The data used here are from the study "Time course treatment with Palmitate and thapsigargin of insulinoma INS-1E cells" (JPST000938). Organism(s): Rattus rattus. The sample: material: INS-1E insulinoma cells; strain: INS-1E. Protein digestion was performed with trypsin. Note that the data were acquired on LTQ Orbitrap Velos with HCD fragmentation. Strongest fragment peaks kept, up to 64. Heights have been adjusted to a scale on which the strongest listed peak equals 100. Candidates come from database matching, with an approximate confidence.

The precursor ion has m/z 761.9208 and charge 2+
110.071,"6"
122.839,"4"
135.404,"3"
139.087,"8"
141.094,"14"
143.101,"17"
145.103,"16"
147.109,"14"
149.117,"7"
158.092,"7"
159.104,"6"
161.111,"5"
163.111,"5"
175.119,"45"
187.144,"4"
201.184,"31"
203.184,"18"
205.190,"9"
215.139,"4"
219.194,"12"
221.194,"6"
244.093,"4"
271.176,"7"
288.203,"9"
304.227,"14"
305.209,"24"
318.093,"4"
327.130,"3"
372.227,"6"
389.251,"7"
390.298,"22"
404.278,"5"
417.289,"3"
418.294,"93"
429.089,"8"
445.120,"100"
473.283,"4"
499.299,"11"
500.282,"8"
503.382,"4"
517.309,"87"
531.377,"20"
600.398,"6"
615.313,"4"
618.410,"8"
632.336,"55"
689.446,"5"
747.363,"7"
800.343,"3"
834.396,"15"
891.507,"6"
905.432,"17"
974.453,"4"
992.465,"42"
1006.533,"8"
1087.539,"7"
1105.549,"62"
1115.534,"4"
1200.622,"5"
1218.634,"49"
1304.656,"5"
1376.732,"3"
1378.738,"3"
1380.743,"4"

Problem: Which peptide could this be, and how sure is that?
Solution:
#1 [+304.2054]-ILSASDDQTIR (confidence 0.99)

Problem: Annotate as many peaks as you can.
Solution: y1 175.119; y2 288.203; y3 389.251; y4 517.309; y5 632.336; y6 747.363; y7 834.396; y8 905.432; y9 992.465; y10 1105.549; b1 418.294; b2 531.377; b3 618.410; b4 689.446; b6 891.507; b7 1006.533; y1-NH3 158.092; y2-NH3 271.176; y3-NH3 372.227; y4-H2O 499.299; y4-NH3 500.282; y5-NH3 615.313; y9-H2O 974.453; y10-H2O 1087.539; b3-H2O 600.398; a1 390.298; a2 503.382; internal TI-CO 187.144; internal TI 215.139; internal DQ 244.093; internal SDD 318.093; cleaved tag 305.209